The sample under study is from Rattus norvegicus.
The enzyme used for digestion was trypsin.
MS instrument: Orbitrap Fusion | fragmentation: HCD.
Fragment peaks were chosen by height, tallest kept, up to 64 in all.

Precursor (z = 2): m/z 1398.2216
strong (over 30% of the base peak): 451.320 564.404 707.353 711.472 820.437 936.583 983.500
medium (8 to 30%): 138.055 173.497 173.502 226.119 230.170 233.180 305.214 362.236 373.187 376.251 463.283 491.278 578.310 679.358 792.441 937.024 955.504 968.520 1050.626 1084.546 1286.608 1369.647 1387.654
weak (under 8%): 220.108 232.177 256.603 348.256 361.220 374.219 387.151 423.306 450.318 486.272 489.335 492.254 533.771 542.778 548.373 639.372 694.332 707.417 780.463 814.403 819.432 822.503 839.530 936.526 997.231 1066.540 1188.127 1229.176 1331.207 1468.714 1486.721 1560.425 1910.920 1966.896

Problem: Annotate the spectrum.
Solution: {"y1": 451.320, "y5": 936.583, "b4": 707.353, "b5": 820.437, "y2": 564.404, "y3": 711.472, "b6": 983.500, "b2": 491.278, "internal PQF": 373.187, "b3": 578.310, "whole tag": 305.214, "y6": 1050.626, "b9": 1286.608, "b7": 1084.546, "a6": 955.504, "b1": 362.236, "internal PQ": 226.119, "a4": 679.358, "b10": 1387.654, "a2": 463.283, "a5": 792.441, "b10-H2O": 1369.647, "b11": 1486.721, "b7-H2O": 1066.540, "y4-NH3": 822.503, "b11-H2O": 1468.714, "y4": 839.530, "internal PQFI": 486.272}

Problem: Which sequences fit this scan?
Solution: [TMTpro]-GESELYTSDTVMQNPQFIK[TMTpro] (99%)

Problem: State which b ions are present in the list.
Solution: b1, b2, b3, b4, b5, b6, b7, b9, b10 and b11.